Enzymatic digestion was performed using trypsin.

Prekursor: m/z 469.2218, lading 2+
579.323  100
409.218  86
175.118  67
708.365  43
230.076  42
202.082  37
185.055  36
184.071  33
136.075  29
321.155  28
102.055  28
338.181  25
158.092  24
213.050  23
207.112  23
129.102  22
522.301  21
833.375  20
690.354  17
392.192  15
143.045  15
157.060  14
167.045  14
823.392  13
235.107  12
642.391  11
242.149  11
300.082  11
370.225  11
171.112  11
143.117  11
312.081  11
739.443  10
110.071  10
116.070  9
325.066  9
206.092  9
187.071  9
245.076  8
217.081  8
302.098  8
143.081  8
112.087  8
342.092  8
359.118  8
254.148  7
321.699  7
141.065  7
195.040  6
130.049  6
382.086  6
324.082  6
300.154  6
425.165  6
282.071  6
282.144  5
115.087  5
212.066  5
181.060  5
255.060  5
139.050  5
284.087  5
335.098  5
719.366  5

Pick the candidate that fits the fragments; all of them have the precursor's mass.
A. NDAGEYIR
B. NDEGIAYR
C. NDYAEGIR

Answer: B
Counting the matched b and y ions gives 4 for A, 9 for B and 4 for C.

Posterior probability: 0.99
Explained peaks: 579.323 is y5, 409.218 is y3, 175.118 is y1, 708.365 is y6, 230.076 is b2, 202.082 is a2, 136.075 is immonium Y, 321.155 is y2-NH3, 102.055 is immonium E, 338.181 is y2, 158.092 is y1-NH3, 213.050 is b2-NH3, 207.112 is AY-CO internal, 522.301 is y4, 690.354 is y6-H2O, 392.192 is y3-NH3, 823.392 is y7, 235.107 is AY internal, 242.149 is GIA internal, 171.112 is GI internal, 143.117 is GI-CO internal, 187.071 is EG internal, 245.076 is DE internal, 217.081 is DE-CO internal, 302.098 is DEG internal, 112.087 is immonium R-NH3, 342.092 is b3-NH3, 359.118 is b3, 300.154 is EGI internal, 282.144 is EGI-H2O internal, 212.066 is b2-H2O, 284.087 is DEG-H2O internal